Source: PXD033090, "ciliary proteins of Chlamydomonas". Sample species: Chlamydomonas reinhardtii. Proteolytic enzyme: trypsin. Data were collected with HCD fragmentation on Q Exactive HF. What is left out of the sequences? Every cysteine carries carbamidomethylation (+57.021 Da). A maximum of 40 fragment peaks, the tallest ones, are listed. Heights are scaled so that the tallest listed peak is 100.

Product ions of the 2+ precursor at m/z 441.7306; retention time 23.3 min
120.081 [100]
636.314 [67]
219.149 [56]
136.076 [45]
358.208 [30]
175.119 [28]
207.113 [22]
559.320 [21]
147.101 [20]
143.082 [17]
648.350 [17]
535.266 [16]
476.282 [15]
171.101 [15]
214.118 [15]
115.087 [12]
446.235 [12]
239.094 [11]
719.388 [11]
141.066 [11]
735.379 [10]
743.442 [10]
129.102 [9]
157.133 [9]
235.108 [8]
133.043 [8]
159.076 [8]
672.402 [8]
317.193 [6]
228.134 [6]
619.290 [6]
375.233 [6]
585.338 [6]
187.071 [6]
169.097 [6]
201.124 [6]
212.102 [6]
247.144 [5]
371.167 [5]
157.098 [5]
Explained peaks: 175.119 (y1 +R), 535.266 (y4 +TCV), 648.350 (y5 +I), 719.388 (y6 +A), 235.108 (b2 +YA), 207.113 (a2), 133.043 (Imm-C(cam)), 136.076 (Imm-Y)
Candidate sequences:
1. YAITCVR (probable, 90%)
Elemental formula: C38H63N11O11S
Calculated mass: 881.4429 Da
Precursor mass error: +4.2 ppm
Bonds covered: 4 of 6
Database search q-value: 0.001
Organism: Chlamydomonas reinhardtii
Measured neutral mass: 881.447 Da
Residues whose order the peaks leave open: T4-V6
Probable co-eluting peptide: FVCTSLR [z=2] - 247.144 (b2), 375.233 (y3), 476.282 (y4), 636.314 (y5), 735.379 (y6)